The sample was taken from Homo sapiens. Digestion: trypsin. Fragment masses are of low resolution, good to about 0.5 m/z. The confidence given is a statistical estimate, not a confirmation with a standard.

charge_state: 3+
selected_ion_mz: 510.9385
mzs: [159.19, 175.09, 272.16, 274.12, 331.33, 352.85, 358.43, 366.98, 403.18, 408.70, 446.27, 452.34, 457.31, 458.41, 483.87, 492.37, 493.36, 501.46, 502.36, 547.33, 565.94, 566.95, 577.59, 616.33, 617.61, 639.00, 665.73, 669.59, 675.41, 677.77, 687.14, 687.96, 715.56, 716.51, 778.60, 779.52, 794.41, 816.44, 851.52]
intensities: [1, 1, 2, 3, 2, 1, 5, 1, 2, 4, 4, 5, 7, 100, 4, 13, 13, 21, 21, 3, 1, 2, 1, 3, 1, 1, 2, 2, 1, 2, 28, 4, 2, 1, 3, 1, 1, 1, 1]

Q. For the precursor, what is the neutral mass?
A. Result 1529.794 Da; calc: (m/z − 1.00728) × 3.

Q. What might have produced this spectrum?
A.
  SAPTTTKEPAPTTTK | 99%

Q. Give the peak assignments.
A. 458.41 -> b5 or y13+++, 687.14 -> y13++, 457.31 -> b9++, 358.43 -> y7++, 483.87 -> b10-H2O++, 408.70 -> b8++, 547.33 -> y5, 331.33 -> y3-H2O